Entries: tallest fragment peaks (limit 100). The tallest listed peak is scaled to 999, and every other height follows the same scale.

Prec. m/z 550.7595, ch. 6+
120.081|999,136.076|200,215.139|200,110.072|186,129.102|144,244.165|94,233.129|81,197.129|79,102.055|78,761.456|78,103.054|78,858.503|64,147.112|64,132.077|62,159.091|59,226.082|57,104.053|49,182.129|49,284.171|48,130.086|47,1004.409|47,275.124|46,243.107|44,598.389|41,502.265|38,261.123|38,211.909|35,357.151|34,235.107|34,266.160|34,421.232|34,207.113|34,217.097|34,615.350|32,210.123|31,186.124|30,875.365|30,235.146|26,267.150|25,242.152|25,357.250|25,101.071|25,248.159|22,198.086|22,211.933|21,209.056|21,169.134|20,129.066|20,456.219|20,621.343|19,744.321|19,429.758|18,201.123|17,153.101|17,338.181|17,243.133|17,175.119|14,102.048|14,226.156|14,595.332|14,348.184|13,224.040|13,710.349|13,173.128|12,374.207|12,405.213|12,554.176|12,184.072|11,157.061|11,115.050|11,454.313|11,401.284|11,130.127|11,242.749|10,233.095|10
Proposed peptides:
1) NQNVFVQHYIDGKEEMSSFFDYSIHHK: 90%
Calculated mass: 3298.5142 Da
Explained intensity: 58%
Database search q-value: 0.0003
Organism: Bacillus subtilis
Precursor neutral mass: 3298.513 Da
Residues the ladder does not order: N1-Q2, F5-Y22, S23-I24
Peaks accounted for: 101.071: immonium Q, 102.055: immonium E, 104.053: immonium M, 110.072: immonium H, 120.081: immonium F, 129.102: y1-H2O, 130.086: y1-NH3, 136.076: immonium Y, 147.112: y1, 173.128: int(SI-CO), 186.124: int(GK), 201.123: int(SI), 207.113: int(SF-CO), 217.097: int(SF-H2O), 226.082: b2-NH3, 235.107: int(SF), 243.107: b2, 266.160: y2-H2O, 275.124: int(HH), 284.171: y2, 338.181: int(SIH), 357.151: b3, 421.232: y3, 456.219: b4, 621.343: y5

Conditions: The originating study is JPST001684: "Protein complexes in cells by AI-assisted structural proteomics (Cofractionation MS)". Sampled organism(s): Bacillus subtilis subsp. subtilis str. 168. Proteolytic enzyme: trypsin. Source instrument: Q Exactive.